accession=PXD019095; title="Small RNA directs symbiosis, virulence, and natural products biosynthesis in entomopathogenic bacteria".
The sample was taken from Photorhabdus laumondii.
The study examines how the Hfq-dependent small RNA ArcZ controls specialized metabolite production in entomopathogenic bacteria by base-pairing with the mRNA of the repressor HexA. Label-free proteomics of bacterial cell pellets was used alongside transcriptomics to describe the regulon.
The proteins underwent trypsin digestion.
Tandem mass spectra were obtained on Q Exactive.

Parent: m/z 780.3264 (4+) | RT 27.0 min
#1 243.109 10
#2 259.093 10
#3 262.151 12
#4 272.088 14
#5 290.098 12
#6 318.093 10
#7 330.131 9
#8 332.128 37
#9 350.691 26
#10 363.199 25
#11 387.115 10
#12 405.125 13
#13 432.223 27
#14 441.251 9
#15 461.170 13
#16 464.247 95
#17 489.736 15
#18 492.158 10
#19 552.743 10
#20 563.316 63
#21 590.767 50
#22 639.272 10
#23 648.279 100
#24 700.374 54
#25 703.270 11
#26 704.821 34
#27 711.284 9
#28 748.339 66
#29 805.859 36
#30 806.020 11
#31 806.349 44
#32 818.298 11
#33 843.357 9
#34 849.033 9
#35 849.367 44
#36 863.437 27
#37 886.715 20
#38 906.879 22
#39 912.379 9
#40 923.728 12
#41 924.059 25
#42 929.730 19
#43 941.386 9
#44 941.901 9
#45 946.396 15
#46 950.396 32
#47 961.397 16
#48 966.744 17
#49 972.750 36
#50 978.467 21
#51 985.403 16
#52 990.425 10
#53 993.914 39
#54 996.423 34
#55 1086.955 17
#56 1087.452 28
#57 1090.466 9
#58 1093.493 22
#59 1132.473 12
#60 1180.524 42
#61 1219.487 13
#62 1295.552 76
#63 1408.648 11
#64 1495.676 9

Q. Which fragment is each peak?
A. 243.109 is int(NQ), 259.093 is int(EE), 262.151 is y2, 272.088 is int(SSD-H2O), 290.098 is int(SSD), 318.093 is int(DSD), 330.131 is int(AEE), 332.128 is b3, 350.691 is y6++, 363.199 is y3, 405.125 is int(SDSD), 432.223 is y7++, 461.170 is b4, 464.247 is y4, 489.736 is y8++, 563.316 is y5, 590.767 is y10++, 639.272 is y11-H2O++, 648.279 is y11++, 700.374 is y6, 703.270 is b6, 704.821 is y12++, 711.284 is b12++, 748.339 is y13++, 818.298 is b7, 849.367 is y15++, 863.437 is y7, 886.715 is y23+++, 906.879 is y16++, 912.379 is b16++, 929.730 is y24+++, 941.386 is y17-H2O++, 941.901 is y17-H2O++ 13C, 946.396 is b8, 950.396 is y17++, 978.467 is y8, 985.403 is y18-NH3++, 993.914 is y18++, 996.423 is y26+++, 1086.955 is y19++, 1087.452 is y19++ 13C, 1093.493 is y9, 1132.473 is b9, 1180.524 is y10, 1295.552 is y11, 1408.648 is y12, 1495.676 is y13

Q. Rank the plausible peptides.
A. MAEENQDKWSSDSDSIDSDDYHVTTSR (high, 99%)